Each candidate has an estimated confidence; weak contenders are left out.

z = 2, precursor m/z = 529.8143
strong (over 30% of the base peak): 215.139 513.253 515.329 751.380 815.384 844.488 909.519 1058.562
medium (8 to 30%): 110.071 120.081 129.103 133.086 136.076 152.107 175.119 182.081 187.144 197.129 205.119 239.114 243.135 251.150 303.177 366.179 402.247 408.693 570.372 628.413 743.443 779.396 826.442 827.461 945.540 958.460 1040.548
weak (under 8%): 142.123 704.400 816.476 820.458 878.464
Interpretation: LTTDLIVQR, 99%
Calculated monoisotopic mass: 1057.6132 Da
Precursor mass error: +0.8 ppm
Intensity explained: 39%
Cleavages seen: 8 of 8
Organism: Homo sapiens
Residues the ladder does not order: none
Fragment annotation: y7 at 844.49, b2 at 215.14, y4 at 515.33, y5 at 628.41, y3 at 402.25, y6 at 743.44, b2-H2O at 197.13, a2 at 187.14, y8 at 945.54, y1 at 175.12, y2 at 303.18, y7-NH3 at 827.46

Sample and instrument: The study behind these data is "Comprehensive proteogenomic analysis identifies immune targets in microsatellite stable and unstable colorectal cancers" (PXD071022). The analysed material came from Homo sapiens. Sample preparation did not include digestion with a protease. Spectrometer: Orbitrap Ascend.